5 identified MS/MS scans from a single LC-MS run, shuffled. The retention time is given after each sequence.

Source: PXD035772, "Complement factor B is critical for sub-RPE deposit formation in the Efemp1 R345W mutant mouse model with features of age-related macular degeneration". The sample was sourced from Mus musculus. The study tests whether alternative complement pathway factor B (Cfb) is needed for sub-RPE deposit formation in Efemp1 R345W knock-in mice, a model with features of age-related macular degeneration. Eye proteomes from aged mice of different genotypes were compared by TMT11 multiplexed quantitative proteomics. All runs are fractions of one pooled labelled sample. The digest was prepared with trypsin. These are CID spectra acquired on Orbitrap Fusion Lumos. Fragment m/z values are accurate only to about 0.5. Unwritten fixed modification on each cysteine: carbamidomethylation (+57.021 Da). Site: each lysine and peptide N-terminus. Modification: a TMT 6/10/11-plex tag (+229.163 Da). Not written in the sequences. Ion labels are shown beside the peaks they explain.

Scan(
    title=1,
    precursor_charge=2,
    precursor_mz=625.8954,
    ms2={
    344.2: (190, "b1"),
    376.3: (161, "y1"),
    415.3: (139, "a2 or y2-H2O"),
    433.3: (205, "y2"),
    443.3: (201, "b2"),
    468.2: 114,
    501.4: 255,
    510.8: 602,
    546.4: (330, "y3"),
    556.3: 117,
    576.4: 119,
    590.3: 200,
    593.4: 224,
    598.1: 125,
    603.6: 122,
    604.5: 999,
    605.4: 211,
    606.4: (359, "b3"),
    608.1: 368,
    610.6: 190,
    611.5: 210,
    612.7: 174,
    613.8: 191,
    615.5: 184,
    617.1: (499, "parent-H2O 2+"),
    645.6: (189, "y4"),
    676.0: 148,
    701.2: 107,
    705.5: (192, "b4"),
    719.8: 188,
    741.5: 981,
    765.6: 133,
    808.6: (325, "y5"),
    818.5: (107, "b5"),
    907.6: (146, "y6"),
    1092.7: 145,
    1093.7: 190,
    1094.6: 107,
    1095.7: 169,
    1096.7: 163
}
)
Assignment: NVYVLGK [near certain]
Eluted at 117.4 min

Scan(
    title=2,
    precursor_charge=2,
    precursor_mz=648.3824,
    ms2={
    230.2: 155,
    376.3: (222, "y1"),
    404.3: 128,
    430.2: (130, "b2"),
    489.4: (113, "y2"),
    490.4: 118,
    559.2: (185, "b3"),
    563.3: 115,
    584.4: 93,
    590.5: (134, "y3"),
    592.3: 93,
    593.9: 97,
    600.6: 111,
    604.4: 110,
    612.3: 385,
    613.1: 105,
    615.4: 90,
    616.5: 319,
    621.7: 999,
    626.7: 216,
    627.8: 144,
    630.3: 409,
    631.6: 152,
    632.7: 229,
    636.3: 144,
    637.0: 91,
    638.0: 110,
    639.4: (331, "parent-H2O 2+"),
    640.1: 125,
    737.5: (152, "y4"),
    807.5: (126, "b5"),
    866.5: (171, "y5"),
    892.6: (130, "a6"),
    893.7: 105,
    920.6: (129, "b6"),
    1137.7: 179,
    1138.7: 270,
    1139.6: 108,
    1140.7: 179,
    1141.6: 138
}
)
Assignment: AEEFTLK [near certain]
Eluted at 118.8 min

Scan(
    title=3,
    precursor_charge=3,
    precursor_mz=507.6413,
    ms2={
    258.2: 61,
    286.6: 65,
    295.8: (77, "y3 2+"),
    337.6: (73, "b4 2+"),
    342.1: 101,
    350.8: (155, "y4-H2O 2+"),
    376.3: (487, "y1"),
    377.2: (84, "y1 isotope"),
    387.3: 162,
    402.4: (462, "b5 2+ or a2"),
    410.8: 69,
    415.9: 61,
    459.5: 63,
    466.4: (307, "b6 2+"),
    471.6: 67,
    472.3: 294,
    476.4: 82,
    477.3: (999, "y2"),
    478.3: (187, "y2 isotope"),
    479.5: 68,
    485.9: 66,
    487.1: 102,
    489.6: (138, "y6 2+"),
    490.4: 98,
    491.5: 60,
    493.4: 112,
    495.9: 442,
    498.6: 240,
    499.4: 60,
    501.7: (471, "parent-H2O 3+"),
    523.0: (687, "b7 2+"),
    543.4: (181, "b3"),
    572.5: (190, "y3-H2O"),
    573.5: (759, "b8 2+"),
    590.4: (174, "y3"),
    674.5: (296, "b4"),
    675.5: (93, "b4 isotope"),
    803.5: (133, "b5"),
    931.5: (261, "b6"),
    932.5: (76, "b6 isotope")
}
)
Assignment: VTLMEQLTK [near certain]
Eluted at 169.3 min

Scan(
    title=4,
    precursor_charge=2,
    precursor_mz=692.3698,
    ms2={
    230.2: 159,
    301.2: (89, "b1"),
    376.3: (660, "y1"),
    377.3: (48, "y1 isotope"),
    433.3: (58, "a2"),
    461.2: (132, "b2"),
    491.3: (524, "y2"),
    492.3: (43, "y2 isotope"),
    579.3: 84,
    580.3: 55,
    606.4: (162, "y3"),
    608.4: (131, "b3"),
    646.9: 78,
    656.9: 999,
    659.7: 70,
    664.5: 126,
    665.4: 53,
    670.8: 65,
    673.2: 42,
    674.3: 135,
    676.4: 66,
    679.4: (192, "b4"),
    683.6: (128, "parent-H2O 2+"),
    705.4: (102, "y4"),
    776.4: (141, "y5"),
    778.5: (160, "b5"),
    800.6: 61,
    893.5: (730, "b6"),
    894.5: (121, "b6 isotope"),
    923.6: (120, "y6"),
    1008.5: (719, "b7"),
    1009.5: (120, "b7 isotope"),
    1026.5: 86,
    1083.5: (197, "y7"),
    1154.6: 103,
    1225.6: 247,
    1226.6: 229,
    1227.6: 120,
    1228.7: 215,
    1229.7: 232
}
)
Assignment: ACFAVDDK [near certain]
Eluted at 94.8 min

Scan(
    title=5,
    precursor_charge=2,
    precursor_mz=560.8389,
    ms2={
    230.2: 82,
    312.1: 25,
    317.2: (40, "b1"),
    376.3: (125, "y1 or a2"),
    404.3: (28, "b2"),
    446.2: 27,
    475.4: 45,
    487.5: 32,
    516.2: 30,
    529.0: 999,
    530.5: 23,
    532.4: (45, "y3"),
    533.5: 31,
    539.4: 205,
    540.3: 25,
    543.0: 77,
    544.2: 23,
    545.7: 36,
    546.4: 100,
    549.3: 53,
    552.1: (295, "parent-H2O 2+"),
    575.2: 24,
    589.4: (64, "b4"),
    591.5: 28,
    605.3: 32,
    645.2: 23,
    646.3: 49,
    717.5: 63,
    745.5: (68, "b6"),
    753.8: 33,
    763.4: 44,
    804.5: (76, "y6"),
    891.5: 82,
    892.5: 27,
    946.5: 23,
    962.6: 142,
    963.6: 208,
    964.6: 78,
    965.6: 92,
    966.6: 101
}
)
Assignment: SSANGVK [near certain]
Eluted at 17.8 min